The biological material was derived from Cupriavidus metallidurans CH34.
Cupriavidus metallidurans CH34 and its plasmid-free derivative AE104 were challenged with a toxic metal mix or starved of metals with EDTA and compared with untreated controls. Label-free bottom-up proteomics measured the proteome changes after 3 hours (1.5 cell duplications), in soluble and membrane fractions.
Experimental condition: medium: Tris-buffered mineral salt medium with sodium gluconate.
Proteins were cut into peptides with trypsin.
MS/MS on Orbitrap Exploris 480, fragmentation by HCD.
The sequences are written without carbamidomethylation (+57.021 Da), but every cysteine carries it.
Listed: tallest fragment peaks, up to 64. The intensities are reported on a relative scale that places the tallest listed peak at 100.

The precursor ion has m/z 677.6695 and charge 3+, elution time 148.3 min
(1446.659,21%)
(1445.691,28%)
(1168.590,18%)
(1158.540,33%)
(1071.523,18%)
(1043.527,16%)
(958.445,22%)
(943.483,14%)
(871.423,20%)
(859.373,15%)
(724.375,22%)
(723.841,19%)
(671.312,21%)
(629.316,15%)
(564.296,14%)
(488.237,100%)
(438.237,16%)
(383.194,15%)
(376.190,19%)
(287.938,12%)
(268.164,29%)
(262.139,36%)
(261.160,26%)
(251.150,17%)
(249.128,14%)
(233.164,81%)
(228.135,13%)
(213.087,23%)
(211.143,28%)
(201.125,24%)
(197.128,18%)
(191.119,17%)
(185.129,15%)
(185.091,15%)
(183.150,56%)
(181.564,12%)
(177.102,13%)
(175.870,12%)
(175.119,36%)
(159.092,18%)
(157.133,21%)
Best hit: IFDPLGMVDTAFHVPEDK
Certainty: 99%
Modified residues: none | Elemental formula: C93H139N21O28S | Matched intensity: 56% | Backbone bonds with an ion: 10 of 17 | Protein: Beta-lactamase family protein (Rmet_5786, Q1LB31) | Location: 217-234 | Taxon: Cupriavidus metallidurans | Observed mass: 2029.987 Da | Order not fixed by the main ion series: I1-F2, P4-L5, G6-M7, T10-A11, H13-V14, P15-E16, D17-K18
Assignments:
  488.237 y4
  233.164 a2
  183.150 internal PL-CO
  262.139 y2
  1158.540 y10
  211.143 internal PL
  1445.691 y13
  261.160 b2
  213.087 internal DP
  724.375 y6
  871.423 y7
  376.190 b3
  1071.523 b10-H2O
  197.128 internal VP
  1043.527 y9
  383.194 internal DPLG
  629.316 y11++